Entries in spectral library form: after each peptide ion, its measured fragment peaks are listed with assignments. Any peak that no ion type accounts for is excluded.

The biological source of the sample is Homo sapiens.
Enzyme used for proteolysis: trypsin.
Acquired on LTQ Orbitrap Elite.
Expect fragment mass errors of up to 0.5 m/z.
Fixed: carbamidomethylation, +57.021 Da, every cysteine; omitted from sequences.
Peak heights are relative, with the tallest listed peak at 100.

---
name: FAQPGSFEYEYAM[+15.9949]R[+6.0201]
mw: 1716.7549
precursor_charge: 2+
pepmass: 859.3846
masses: [328.23, 347.11, 399.14, 400.11, 562.28, 563.26, 570.22, 588.39, 686.48, 691.36, 735.41, 741.66, 750.57, 850.63, 983.45, 984.42, 1027.60, 1130.52, 1131.58, 1156.50, 1217.59, 1218.62, 1274.65, 1275.61, 1319.58, 1320.60, 1353.60, 1371.65, 1372.68]
heights: [1, 11, 4, 1, 8, 2, 3, 3, 100, 6, 4, 31, 23, 19, 10, 5, 2, 9, 5, 4, 4, 2, 4, 3, 2, 2, 2, 75, 41]
assignment: ["y2", "b3", "y3", "y3 13C", "y4", "y4 13C", "b6-H2O", "b6", "y11++", "y5", "b7", "y12-H2O++", "y12++", "prec-H2O++", "y7", "y7 13C", "b9", "y8", "y8 13C", "b10", "y9", "y9 13C", "y10", "y10 13C", "b11", "b11 13C", "y11-H2O", "y11", "y11 13C"]
Estimated confidence: very strong, 99%

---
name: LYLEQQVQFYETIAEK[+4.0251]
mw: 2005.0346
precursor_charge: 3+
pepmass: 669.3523
masses: [249.24, 262.32, 277.15, 280.04, 283.17, 351.19, 388.19, 390.35, 429.28, 437.83, 464.33, 501.74, 502.74, 565.40, 566.84, 575.40, 647.43, 656.93, 694.37, 744.39, 758.37, 771.98, 775.41, 819.45, 828.75, 856.48, 857.49, 864.01, 865.47, 874.45, 928.76, 986.56, 1002.49, 1003.56, 1004.51, 1005.50, 1132.59, 1133.75, 1149.70, 1150.84]
heights: [11, 7, 10, 11, 9, 35, 10, 12, 27, 22, 28, 28, 42, 39, 58, 100, 34, 43, 70, 19, 24, 44, 64, 42, 60, 28, 97, 38, 21, 61, 20, 14, 50, 22, 88, 8, 37, 5, 33, 6]
assignment: ["a2", "y2-H2O", "b2", "y2", "y5++", "y3", "b6++", "b3", "y7++", "b7++", "y4", "b8++", "y8++", "y5", "y9++", "b9++", "b5", "b10++", "y6", "y12++", "b6-NH3", "b12++", "b6", "b13-H2O++", "b13++", "b7-H2O or y14-H2O++", "y7", "b14++", "y14++", "b7", "b15++", "y8-H2O", "b8", "b8 13C", "y8", "y8 13C", "y9", "y9 13C", "b9", "b9 13C"]
Estimated confidence: very strong, 99%

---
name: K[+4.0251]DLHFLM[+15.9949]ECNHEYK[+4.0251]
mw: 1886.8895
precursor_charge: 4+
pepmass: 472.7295
masses: [314.29, 379.83, 464.42, 498.58, 526.01, 547.82, 565.93, 580.54, 586.16, 622.45, 696.04]
heights: [40, 6, 100, 21, 47, 26, 45, 31, 85, 29, 16]
assignment: ["y2", "b6++", "y10+++", "b4", "b12+++", "y12+++", "y8++", "y4", "y13+++", "y9++", "y10++"]
Estimated confidence: very strong, 99%

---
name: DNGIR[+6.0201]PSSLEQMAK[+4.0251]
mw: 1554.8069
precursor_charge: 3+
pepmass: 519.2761
masses: [212.00, 213.06, 230.08, 269.10, 287.05, 353.18, 465.16, 481.22, 497.91, 538.42, 578.96, 610.36, 611.33, 635.60, 664.07, 703.57, 723.46, 810.41]
heights: [2, 2, 7, 3, 2, 3, 10, 12, 9, 5, 40, 16, 4, 21, 100, 33, 3, 1]
assignment: ["b2-H2O", "b2-NH3", "b2", "b3-H2O", "b3", "y3", "b9-H2O++ or b9-NH3++", "y4", "y9++", "b10++", "y10++", "y5", "y5 13C", "y11++", "y12++", "b13++", "y6", "y7"]
Estimated confidence: very strong, 99%